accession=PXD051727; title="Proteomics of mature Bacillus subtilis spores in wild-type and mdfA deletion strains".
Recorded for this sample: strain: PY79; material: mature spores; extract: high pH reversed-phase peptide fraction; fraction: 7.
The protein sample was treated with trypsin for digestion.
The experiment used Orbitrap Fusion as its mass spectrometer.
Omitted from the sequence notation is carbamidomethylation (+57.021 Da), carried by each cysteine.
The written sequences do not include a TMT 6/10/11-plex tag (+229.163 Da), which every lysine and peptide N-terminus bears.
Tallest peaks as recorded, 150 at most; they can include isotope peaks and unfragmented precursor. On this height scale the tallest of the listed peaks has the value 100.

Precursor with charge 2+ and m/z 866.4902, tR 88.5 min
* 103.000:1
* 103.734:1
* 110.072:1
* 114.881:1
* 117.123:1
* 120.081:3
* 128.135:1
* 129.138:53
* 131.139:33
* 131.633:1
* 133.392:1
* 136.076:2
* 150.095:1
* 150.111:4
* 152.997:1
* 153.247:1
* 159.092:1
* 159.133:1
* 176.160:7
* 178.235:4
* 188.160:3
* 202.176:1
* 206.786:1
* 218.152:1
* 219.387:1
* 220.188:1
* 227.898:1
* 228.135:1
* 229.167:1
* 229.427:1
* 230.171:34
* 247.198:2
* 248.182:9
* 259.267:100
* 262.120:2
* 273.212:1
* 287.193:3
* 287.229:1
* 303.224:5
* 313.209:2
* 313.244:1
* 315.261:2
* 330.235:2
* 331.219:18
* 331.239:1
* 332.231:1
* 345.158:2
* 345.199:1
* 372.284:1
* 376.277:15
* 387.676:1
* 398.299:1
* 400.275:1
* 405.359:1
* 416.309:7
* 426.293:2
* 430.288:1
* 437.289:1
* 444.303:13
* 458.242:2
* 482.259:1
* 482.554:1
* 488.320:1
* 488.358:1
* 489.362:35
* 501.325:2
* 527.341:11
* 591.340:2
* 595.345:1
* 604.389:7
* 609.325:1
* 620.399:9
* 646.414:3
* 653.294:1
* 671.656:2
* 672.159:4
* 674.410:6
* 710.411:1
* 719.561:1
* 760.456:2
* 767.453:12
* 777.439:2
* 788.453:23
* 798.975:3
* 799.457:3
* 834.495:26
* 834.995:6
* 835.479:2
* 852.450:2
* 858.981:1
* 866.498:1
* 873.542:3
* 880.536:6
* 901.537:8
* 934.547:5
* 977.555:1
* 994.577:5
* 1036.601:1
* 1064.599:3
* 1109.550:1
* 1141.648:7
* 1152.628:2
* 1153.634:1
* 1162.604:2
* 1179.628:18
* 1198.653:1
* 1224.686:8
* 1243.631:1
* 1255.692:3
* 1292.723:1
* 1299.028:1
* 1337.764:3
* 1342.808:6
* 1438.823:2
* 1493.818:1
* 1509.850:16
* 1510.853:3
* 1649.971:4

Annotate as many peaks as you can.
y1+ 376.277 | y2+ 489.362 | y3+ 604.389 | y4+ 767.453 | y5+ 880.536 | y6+ 994.577 | y7+ 1141.648 | b1+ 331.219 | b2+ 444.303 | b3+ 591.340 | b5+ 852.450 | b8+ 1243.631 | y6-NH3+ 977.555 | y8-CH4SO+ 1224.686 | y9-CH4SO+ 1337.764 | b2-H2O+ 426.293 | b3-CH4SO+ 527.341 | b4-CH4SO+ 674.410 | b5-CH4SO+ 788.453 | b6-CH4SO+ 901.537 | b7-CH4SO+ 1064.599 | b8-CH4SO+ 1179.628 | a1+ 303.224 | a2+ 416.309 | precursor-CH4SO++ 834.495 | precursor++ 866.498 | F immonium 120.081 | Y immonium 136.076 | whole tag 230.171 | reporter 128.135 | reporter 129.138 | reporter 131.139 | precursor-CH4SO++ iso1 834.995

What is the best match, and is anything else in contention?
TLM(+15.99)FNIYDLK, near certain

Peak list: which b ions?
b1, b2, b3, b5 and b8.

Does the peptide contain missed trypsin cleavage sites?
None.